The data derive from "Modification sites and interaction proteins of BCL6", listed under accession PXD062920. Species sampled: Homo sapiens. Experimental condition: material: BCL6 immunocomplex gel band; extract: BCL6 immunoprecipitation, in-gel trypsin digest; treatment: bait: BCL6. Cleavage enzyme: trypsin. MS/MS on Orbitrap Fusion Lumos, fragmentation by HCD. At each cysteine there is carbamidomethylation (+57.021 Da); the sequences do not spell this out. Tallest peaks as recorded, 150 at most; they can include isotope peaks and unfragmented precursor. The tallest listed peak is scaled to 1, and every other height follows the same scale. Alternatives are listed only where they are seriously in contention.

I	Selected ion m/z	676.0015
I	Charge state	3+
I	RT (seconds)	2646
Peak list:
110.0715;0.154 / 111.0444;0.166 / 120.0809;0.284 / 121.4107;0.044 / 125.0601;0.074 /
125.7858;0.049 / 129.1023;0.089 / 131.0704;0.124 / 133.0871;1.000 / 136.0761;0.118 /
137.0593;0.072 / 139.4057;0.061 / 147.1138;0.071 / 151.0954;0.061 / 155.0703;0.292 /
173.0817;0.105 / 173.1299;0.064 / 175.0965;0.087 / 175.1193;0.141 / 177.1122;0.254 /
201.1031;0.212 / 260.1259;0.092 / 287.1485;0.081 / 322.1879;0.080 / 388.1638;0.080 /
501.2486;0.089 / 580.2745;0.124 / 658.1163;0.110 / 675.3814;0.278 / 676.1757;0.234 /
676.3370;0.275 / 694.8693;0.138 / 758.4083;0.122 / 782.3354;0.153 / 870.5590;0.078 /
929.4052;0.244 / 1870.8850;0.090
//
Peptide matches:
#1 YSHLPVSSLLFSDEEFR (90%)
Modified residues: none
Calculated mass: 2024.9844 Da
Precursor mass error: -0.8 ppm
Intensity explained: 25%
Backbone bonds with an ion: 7 of 16
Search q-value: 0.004
Measured neutral mass: 2024.983 Da
Peptide ends: one end was not made by the enzyme
Order taken from the database: Y1-H3, P5-L10, S12-D13
Peak identities: 175.1193 = y1+, 322.1879 = y2+, 580.2745 = y4+, 782.3354 = y6+, 929.4052 = y7+, 388.1638 = b3+, 501.2486 = b4+, 110.0715 = H immonium, 120.0809 = F immonium, 136.0761 = Y immonium